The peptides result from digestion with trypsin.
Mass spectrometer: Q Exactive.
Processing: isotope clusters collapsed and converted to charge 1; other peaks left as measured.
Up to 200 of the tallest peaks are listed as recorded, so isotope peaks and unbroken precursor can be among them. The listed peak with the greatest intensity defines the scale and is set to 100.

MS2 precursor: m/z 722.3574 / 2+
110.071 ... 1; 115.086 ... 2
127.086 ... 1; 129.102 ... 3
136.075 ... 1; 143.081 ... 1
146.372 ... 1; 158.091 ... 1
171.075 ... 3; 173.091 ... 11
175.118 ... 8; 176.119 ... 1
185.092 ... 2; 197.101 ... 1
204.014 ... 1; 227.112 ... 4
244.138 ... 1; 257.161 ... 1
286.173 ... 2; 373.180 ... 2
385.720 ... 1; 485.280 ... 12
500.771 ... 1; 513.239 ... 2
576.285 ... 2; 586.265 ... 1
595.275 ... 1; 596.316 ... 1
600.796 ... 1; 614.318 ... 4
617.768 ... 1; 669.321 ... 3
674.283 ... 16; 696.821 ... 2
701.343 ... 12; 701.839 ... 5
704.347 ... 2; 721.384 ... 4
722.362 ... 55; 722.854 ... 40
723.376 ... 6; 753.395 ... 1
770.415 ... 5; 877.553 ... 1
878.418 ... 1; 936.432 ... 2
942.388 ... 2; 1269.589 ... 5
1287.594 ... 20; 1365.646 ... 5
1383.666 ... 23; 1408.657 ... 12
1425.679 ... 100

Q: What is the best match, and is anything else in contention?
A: SREWDREPNVR [99%]

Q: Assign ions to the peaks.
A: 158.091 (y1-NH3) | 175.118 (y1) | 176.119 (y1 13C) | 227.112 (b2-NH3) | 244.138 (b2) | 257.161 (y2-NH3) | 373.180 (b3) | 385.720 (y6++) | 485.280 (y4) | 596.316 (y5-H2O) | 600.796 (y9++) | 614.318 (y5) | 674.283 (b5) | 753.395 (y6-NH3) | 770.415 (y6) | 942.388 (b7-NH3) | 1269.589 (b10)

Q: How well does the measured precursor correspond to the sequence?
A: That is an error of -0.8 ppm, since the calculated m/z is 722.3580.

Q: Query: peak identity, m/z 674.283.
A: m/z 674.283 is labelled b5, which refers to the first 5 residues (SREWD), charge 1+.

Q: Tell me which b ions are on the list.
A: b2, b3, b5 and b10.